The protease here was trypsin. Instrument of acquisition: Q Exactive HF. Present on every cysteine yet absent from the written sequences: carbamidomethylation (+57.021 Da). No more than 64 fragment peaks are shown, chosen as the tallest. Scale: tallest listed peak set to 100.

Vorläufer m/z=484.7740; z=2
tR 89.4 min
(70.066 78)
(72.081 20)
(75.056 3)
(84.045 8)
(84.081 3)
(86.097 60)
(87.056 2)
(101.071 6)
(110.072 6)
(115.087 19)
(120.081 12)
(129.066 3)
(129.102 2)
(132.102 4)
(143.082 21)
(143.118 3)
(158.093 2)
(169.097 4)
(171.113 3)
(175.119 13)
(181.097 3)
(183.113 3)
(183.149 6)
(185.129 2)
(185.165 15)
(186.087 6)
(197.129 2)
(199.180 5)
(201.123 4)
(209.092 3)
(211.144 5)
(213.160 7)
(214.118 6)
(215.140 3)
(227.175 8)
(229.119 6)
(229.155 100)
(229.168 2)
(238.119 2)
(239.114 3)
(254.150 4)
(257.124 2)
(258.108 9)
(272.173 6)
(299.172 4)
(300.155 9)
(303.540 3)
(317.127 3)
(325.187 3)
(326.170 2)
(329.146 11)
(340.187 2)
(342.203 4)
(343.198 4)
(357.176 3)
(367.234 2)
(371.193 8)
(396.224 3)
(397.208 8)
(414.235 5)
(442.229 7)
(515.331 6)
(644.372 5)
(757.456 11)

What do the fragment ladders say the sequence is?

The neutral mass calculated from the precursor m/z 484.7740 and charge 2+ is 967.533 Da.

y ions: C-terminus first, starting mass water plus a proton (19.018):
y1 132.102: +113.084 = L/I
y2 229.155: +97.053 = P
y4 414.235: +185.080 = a gap that could be A + N, or G + Q
Between the last y ion and the whole peptide (MH+): 554.31 = an open gap

b ions read from the N-terminal end; the starting point is a proton (1.007):
b2 143.082: +142.075 = perhaps A + A
b3 214.118: +71.036 = A
b4 329.146: +115.028 = D
b5 442.229: +113.083 = L/I

The complement of y 414.235 lies 113.08 from b 442.229: L/I

Putting the steps together: [142.075]ADLL[185.080]PL. This is not a full sequence. I and L are not distinguished.

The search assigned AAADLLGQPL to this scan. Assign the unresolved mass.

142.075 = AA (calculated 142.074)
185.080 = GQ (calculated 185.080)
Whole peptide: calculated 967.534 Da, measured 967.533.

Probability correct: 0.99
Fragment assignments:
70.066 → imm P
84.045 → imm Q-17
86.097 → imm L/I
101.071 → imm Q
115.087 → a2
132.102 → y1
143.082 → b2
143.118 → int LG-28
158.093 → int GQ-28
171.113 → int LG
186.087 → int GQ
199.180 → int LL-28
201.123 → int DL-28
211.144 → y2-18
214.118 → b3
227.175 → int LL
229.119 → int DL
229.155 → y2
258.108 → int AAD
299.172 → int LGQ
300.155 → int ADL
329.146 → b4
340.187 → y3-17
342.203 → int DLL
371.193 → int AADL
396.224 → y4-18
397.208 → y4-17
414.235 → y4
442.229 → b5